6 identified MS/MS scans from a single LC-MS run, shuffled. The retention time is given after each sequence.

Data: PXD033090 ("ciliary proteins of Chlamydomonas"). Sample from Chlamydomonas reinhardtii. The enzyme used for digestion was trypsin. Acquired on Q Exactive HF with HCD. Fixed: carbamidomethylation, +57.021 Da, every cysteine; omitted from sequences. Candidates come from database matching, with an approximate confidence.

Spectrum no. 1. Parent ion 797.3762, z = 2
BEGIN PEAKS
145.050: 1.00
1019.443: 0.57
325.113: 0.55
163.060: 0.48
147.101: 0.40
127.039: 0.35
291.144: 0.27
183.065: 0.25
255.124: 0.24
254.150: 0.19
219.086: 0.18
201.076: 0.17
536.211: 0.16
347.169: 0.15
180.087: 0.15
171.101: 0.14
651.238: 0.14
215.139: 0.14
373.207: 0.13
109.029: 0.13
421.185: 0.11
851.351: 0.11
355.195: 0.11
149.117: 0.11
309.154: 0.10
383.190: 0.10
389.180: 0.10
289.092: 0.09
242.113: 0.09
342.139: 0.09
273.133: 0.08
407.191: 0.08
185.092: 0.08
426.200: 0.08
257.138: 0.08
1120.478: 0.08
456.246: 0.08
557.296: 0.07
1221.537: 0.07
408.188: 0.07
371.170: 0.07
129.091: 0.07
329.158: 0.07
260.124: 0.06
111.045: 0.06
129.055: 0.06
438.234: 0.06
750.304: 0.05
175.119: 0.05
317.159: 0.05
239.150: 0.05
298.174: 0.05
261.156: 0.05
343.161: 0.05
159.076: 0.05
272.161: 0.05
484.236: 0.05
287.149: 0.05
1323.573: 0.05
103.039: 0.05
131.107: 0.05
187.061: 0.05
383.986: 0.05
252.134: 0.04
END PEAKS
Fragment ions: [(159.076, "b2"), (254.150, "b3-H2O"), (261.156, "y2"), (272.161, "b3"), (355.195, "b4-H2O"), (373.207, "b4"), (421.185, "y3"), (456.246, "b5-H2O"), (484.236, "internal PATVD"), (536.211, "y4"), (557.296, "b6-H2O"), (651.238, "y5"), (750.304, "y6"), (851.351, "y7"), (1019.443, "y9"), (1120.478, "y10"), (1221.537, "y11")]
Proposed peptide: GTITTTPATVDDCNK
Estimated confidence: 99%
RT (min): 27.6

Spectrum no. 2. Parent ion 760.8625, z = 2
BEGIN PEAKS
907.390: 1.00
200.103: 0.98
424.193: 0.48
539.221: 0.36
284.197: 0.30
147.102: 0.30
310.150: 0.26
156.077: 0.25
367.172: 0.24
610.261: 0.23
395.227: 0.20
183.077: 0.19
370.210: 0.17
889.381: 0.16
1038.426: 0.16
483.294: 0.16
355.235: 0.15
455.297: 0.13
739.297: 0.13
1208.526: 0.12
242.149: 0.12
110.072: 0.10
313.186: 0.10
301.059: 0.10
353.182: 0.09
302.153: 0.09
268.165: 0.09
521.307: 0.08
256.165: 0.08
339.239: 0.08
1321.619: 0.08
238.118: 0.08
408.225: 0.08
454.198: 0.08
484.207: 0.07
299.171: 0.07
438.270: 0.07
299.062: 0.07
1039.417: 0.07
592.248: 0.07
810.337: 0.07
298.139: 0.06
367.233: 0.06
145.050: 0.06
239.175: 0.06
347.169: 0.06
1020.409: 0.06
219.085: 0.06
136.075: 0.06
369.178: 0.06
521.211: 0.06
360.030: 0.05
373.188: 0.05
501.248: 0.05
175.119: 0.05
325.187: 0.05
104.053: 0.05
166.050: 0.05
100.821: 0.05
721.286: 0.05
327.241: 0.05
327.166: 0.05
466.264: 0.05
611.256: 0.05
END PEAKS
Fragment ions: [(104.053, "M immonium"), (110.072, "H immonium"), (156.077, "y1"), (183.077, "b2-NH3"), (200.103, "b2"), (242.149, "internal QL"), (284.197, "internal LGL"), (298.139, "internal PAE"), (299.171, "internal QLG"), (302.153, "internal GLM"), (310.150, "y3"), (313.186, "b3"), (353.182, "b4-NH3"), (367.172, "y4"), (369.178, "internal PAEA"), (370.210, "b4"), (424.193, "y5"), (454.198, "y10^2"), (455.297, "a5"), (466.264, "b5-NH3"), (483.294, "b5"), (484.207, "internal PAEAN(deam)"), (539.221, "y6"), (610.261, "y7"), (721.286, "y8-H2O"), (739.297, "y8"), (810.337, "y9"), (889.381, "y10-H2O"), (907.390, "y10"), (1020.409, "y11-H2O"), (1038.426, "y11"), (1208.526, "y13"), (1321.619, "y14")]
Proposed peptide: AQLGLMPAEAN(deam)GGPGH
Estimated confidence: 99%
RT (min): 80.1

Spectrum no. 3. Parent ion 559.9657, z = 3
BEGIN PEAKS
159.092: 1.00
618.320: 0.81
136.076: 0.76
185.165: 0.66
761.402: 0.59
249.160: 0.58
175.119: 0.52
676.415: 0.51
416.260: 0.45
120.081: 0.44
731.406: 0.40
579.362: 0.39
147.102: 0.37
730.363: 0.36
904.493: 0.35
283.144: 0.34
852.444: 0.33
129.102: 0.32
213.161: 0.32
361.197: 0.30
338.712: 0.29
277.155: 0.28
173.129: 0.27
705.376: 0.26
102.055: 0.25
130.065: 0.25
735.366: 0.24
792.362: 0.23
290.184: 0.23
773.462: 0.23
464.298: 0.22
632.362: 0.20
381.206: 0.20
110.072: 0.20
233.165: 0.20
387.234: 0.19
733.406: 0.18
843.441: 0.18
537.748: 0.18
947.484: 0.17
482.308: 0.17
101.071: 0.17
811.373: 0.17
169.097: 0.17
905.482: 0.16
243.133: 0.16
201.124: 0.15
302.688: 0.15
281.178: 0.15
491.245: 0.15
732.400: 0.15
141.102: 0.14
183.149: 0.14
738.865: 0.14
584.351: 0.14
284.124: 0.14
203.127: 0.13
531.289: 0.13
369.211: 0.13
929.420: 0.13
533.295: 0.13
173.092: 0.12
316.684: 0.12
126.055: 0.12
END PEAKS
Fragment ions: [(101.071, "Q immonium"), (102.055, "E immonium"), (110.072, "H immonium"), (159.092, "W immonium"), (175.119, "y1"), (316.684, "b6^2"), (381.206, "b7^2"), (416.260, "y3"), (531.289, "y4"), (533.295, "b5"), (618.320, "y5"), (632.362, "b6"), (731.406, "y6"), (733.406, "a7"), (761.402, "b7"), (947.484, "b8")]
Proposed peptide: AHRPAVEWLSDLQR
Estimated confidence: 99%
RT (min): 86.6

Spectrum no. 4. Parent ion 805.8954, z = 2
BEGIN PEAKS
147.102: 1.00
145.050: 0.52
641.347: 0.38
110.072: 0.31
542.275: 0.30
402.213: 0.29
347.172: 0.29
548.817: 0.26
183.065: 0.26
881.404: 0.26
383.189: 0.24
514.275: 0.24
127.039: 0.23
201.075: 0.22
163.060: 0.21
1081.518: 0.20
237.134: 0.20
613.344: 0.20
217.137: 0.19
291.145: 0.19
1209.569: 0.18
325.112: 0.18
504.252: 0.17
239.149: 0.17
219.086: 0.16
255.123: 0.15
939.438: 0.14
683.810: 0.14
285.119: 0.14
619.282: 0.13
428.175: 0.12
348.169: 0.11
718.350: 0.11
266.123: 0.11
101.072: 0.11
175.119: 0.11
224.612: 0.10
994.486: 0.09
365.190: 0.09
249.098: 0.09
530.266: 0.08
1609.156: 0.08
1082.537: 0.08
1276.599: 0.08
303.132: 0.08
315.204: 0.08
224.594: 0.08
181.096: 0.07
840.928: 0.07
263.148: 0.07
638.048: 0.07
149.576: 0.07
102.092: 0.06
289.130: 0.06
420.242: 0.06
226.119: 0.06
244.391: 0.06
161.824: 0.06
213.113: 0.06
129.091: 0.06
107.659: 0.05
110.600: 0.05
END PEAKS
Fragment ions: [(101.072, "Q immonium"), (175.119, "y1"), (285.119, "b4-H2O"), (303.132, "b4"), (504.252, "y4"), (530.266, "b6"), (619.282, "y5"), (718.350, "y6"), (881.404, "y7"), (994.486, "y8"), (1081.518, "y9"), (1209.569, "y10")]
Proposed peptide: TGGSVQSIYVDNTNR
Estimated confidence: 99%
RT (min): 40.3

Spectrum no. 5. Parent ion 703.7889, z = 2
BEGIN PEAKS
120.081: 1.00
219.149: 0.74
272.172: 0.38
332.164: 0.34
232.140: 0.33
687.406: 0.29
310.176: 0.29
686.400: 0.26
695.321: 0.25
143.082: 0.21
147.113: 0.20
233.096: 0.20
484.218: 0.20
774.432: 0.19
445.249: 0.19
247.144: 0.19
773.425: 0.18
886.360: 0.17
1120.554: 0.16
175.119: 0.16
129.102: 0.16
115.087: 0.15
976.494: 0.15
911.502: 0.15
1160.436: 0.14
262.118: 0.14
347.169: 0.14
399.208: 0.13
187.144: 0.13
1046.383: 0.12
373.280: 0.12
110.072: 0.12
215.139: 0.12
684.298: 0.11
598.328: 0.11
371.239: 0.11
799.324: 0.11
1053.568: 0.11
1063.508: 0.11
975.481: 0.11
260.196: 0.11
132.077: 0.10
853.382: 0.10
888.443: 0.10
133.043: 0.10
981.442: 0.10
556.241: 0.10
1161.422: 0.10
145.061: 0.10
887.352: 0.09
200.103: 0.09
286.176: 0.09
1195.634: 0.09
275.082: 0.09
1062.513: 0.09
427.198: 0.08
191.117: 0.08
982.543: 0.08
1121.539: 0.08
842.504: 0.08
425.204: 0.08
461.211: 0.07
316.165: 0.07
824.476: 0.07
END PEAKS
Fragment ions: [(120.081, "F immonium"), (129.102, "y1-H2O"), (133.043, "C(cam) immonium"), (147.113, "y1"), (219.149, "a2"), (247.144, "b2"), (310.176, "y2"), (425.204, "y3"), (556.241, "y4"), (684.298, "y5"), (799.324, "y6"), (886.360, "y7"), (1046.383, "y8"), (1160.436, "y9")]
Proposed peptide: VFNCSDQMDYK
Estimated confidence: 99%
RT (min): 35.2

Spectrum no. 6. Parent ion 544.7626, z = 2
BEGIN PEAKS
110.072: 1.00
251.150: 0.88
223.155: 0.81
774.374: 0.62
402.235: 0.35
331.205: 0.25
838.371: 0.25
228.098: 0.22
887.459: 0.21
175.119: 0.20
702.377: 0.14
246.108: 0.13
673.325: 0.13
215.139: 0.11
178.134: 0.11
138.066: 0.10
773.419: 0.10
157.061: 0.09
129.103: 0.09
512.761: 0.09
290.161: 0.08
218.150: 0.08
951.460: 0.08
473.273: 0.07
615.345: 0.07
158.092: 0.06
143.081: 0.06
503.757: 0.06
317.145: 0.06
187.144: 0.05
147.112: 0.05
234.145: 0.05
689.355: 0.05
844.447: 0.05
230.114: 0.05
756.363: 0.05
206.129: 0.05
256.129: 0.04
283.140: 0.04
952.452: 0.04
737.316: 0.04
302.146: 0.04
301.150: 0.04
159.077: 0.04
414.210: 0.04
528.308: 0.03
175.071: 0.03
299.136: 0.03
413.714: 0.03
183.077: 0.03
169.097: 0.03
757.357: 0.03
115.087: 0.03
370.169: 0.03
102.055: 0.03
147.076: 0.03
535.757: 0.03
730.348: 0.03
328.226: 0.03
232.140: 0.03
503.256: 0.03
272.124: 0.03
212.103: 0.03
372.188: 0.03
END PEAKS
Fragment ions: [(110.072, "H immonium"), (158.092, "y1-NH3"), (159.077, "internal TG"), (175.119, "y1"), (187.144, "internal LT-CO"), (215.139, "internal LT"), (223.155, "a2"), (228.098, "internal TGS-H2O"), (232.140, "y2"), (246.108, "internal TGS"), (251.150, "b2"), (272.124, "internal DVG"), (331.205, "y3"), (512.761, "parent-CH4SO^2"), (535.757, "parent-H2O^2"), (673.325, "y7-CH4SO"), (737.316, "y7"), (774.374, "y8-CH4SO"), (838.371, "y8"), (887.459, "y9-CH4SO"), (951.460, "y9")]
Proposed peptide: HLTGSM(ox)DVGR
Estimated confidence: 99%
RT (min): 5.7